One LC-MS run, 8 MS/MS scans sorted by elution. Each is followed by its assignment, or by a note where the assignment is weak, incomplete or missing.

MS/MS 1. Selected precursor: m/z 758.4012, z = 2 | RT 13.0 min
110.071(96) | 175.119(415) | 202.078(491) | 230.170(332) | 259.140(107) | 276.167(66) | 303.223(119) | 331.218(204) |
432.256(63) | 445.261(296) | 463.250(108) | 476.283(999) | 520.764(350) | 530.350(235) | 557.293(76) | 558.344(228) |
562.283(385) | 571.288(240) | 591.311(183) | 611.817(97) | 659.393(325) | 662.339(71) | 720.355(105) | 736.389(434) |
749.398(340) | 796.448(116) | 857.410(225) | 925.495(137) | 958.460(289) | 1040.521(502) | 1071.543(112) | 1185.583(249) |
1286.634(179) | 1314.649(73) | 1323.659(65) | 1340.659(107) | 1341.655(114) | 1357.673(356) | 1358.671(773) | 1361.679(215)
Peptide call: (tmt)-TNITHEDTVTR
How sure: 0.99
Interpreted peaks: 110.071 Imm-H; 175.119 y1; 230.170 intact tag; 259.140 y2-NH3; 276.167 y2; 303.223 a1; 331.218 b1; 445.261 b2; 463.250 b6++; 476.283 y4; 520.764 b7++; 530.350 a3; 558.344 b3; 562.283 b8-H2O++; 571.288 b8++; 591.311 y5; 611.817 b9-H2O++; 659.393 b4; 662.339 b10-H2O++; 720.355 y6; 749.398 parent-H2O++; 796.448 b5; 857.410 y7; 925.495 b6; 958.460 y8; 1040.521 b7; 1071.543 y9; 1185.583 y10

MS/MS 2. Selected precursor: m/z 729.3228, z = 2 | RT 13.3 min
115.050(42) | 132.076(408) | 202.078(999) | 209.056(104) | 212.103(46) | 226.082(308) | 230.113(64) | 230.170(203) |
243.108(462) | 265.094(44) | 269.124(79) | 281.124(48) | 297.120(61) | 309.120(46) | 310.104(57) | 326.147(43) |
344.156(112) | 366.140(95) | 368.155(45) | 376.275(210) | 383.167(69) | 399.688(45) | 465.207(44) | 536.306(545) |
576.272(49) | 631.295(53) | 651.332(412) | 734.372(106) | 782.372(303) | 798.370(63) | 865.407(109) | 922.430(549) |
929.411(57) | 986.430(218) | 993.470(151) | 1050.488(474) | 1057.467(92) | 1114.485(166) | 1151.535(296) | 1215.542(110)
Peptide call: NQTGAGM(ox)MDC(cam)K(tmt)
How sure: 0.50
Runners-up: NQTGAGMM(ox)DC(cam)K(tmt) - 0.45
These differ only in where the modification sits.
Interpreted peaks, taking the likeliest candidate: 212.103 internal QT-H2O; 226.082 b2-NH3; 230.113 internal QT; 230.170 intact tag; 243.108 b2; 326.147 b3-H2O; 344.156 b3; 376.275 y1; 383.167 b4-H2O; 465.207 y5++; 536.306 y2; 651.332 y3; 782.372 y4; 865.407 y5-CH4SO; 922.430 y6-CH4SO; 929.411 y5; 986.430 y6; 993.470 y7-CH4SO; 1050.488 y8-CH4SO; 1057.467 y7; 1114.485 y8; 1151.535 y9-CH4SO; 1215.542 y9

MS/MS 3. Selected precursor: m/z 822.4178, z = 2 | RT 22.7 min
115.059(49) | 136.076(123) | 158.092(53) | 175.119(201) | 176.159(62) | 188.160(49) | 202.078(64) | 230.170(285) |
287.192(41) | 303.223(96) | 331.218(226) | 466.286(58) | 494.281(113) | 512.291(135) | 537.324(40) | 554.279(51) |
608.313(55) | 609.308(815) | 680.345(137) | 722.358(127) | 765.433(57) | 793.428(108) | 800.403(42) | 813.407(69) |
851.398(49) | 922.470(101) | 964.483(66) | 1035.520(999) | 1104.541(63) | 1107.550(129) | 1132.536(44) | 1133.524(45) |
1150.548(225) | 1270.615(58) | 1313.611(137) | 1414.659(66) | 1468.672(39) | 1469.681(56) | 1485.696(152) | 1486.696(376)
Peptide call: (tmt)-TYN(deam)AIENAYQAR
How sure: 0.99
Interpreted peaks: 136.076 Imm-Y; 158.092 y1-NH3; 175.119 y1; 230.170 intact tag; 303.223 a1; 331.218 b1; 466.286 a2; 494.281 b2; 608.313 y5; 609.308 b3; 680.345 b4; 722.358 y6; 765.433 a5; 793.428 b5; 813.407 parent-H2O++; 851.398 y7; 922.470 b6; 964.483 y8; 1035.520 y9; 1107.550 b8; 1132.536 y10-H2O; 1133.524 y10-NH3; 1150.548 y10; 1270.615 b9; 1313.611 y11

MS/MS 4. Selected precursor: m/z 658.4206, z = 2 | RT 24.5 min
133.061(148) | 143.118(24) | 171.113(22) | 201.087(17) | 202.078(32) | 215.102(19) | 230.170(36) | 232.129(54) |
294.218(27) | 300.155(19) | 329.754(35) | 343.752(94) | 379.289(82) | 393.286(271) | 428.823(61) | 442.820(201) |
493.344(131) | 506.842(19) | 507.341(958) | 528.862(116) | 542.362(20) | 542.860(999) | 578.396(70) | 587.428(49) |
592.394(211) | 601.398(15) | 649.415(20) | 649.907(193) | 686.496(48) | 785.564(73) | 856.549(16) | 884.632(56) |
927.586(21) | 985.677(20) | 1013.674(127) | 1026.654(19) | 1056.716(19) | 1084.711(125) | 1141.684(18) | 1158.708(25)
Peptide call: (tmt)-K(tmt)VVVEAVN
How sure: 0.99
Interpreted peaks: 133.061 y1; 143.118 internal AV-CO; 171.113 internal AV; 201.087 internal EA; 215.102 y2-NH3; 230.170 intact tag; 232.129 y2; 300.155 internal VEA; 442.820 b4++; 507.341 b5++; 542.860 b6++; 587.428 b1; 592.394 b7++; 649.415 parent-H2O++; 649.907 parent-NH3++; 686.496 b2; 785.564 b3; 884.632 b4; 985.677 a5; 1013.674 b5; 1056.716 a6; 1084.711 b6

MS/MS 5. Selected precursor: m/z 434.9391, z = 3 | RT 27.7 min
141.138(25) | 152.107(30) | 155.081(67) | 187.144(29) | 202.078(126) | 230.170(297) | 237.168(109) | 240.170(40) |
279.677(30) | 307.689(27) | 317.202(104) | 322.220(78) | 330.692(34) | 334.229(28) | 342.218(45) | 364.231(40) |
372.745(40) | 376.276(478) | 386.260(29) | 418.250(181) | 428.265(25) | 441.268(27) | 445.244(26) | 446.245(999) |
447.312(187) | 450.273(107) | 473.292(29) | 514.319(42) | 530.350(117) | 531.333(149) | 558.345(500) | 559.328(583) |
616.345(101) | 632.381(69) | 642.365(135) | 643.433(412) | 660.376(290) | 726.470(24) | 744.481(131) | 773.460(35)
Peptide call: (tmt)-SELTLT(-h2o)AK(tmt)
How sure: 0.90
Interpreted peaks: 155.081 internal T(-h2o)A; 230.170 intact tag; 317.202 b1; 322.220 y4++; 364.231 y5-NH3++; 372.745 y5++; 376.276 y1; 418.250 a2; 446.245 b2; 447.312 y2; 530.350 y3; 531.333 a3; 559.328 b3; 632.381 a4; 642.365 b4-H2O; 643.433 y4; 660.376 b4; 726.470 y5-H2O; 744.481 y5; 773.460 b5

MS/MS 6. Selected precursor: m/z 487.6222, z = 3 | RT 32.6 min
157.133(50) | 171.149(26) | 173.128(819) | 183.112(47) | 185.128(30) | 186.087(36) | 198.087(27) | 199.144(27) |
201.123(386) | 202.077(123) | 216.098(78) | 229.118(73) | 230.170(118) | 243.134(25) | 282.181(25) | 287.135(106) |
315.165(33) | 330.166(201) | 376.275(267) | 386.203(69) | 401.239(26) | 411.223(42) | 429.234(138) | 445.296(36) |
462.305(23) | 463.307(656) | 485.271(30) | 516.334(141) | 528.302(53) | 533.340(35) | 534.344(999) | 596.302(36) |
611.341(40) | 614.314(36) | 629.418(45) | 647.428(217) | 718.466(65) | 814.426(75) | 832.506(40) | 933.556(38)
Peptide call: SLEVVTNALASK(tmt)
How sure: 0.99
Interpreted peaks: 157.133 internal AL-CO; 171.149 internal VV-CO; 173.128 a2; 183.112 b2-H2O; 185.128 internal AL; 186.087 internal NA; 198.087 internal TN-H2O; 199.144 internal VV; 201.123 b2; 216.098 internal TN; 229.118 internal EV; 230.170 intact tag; 243.134 internal LE; 287.135 internal TNA; 315.165 internal VTN; 330.166 b3; 376.275 y1; 386.203 internal VTNA; 401.239 a4; 411.223 b4-H2O; 429.234 b4; 445.296 y2-H2O; 463.307 y2; 516.334 y3-H2O; 528.302 b5; 534.344 y3; 611.341 b6-H2O; 629.418 y4-H2O; 647.428 y4; 718.466 y5; 814.426 b8; 832.506 y6; 933.556 y7

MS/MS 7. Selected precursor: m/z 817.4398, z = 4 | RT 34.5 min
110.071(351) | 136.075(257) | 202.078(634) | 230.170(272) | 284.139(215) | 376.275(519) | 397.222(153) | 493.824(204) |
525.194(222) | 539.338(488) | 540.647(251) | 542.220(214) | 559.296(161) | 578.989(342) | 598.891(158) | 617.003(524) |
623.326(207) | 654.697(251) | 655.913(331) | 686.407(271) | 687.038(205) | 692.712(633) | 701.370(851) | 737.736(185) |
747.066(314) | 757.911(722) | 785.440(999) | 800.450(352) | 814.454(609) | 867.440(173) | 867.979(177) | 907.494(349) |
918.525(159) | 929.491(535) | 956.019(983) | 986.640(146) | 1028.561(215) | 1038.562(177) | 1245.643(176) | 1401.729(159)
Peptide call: (tmt)-K(tmt)TQGLPLNHGDN(deam)NLNYVENFYK(tmt)
How sure: 0.85
Interpreted peaks: 110.071 Imm-H; 136.075 Imm-Y; 230.170 intact tag; 376.275 y1; 493.824 b5++; 539.338 y2; 540.647 b11+++; 578.989 b12+++; 598.891 b7++; 617.003 b13+++; 654.697 b14+++; 655.913 b8++; 686.407 y3; 692.712 b15+++; 701.370 y9-NH3++; 747.066 b16+++; 800.450 y4; 867.979 b12++; 929.491 y5; 986.640 b5; 1028.561 y6; 1038.562 b15++; 1401.729 y9-NH3

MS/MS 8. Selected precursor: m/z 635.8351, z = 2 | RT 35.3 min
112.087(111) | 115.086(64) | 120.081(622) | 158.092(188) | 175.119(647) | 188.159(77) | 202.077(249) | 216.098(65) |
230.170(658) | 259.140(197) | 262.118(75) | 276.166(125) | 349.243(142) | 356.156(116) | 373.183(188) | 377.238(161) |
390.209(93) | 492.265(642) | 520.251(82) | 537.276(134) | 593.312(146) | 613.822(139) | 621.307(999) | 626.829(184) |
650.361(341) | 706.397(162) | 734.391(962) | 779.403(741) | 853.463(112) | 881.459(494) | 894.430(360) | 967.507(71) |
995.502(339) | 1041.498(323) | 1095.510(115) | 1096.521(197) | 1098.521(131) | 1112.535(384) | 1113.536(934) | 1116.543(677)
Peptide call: (tmt)-FDEIFNTR
How sure: 0.99
Interpreted peaks: 112.087 Imm-R-NH3; 120.081 Imm-F; 158.092 y1-NH3; 175.119 y1; 216.098 internal NT; 230.170 intact tag; 259.140 y2-NH3; 262.118 internal FN; 276.166 y2; 349.243 a1; 373.183 y3-NH3; 377.238 b1; 390.209 y3; 492.265 b2; 520.251 y4-NH3; 537.276 y4; 593.312 a3; 621.307 b3; 626.829 parent-H2O++; 650.361 y5; 706.397 a4; 734.391 b4; 779.403 y6; 853.463 a5; 881.459 b5; 894.430 y7; 967.507 a6; 995.502 b6

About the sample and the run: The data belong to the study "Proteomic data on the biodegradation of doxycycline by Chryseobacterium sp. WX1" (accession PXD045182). In terms of species, the sample is from Chryseobacterium sp. P567. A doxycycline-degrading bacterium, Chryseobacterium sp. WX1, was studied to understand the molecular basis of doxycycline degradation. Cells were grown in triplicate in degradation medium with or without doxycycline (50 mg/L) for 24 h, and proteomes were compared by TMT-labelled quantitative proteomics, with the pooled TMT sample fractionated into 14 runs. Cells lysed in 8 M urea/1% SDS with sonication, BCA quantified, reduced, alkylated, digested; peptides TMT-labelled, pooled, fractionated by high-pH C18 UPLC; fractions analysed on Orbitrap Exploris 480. Sample conditions: strain: WX1; material: cells; time: 24 h; medium: doxycycline degradation medium. Enzyme: trypsin. Instrument = Orbitrap Exploris 480; fragmentation = HCD.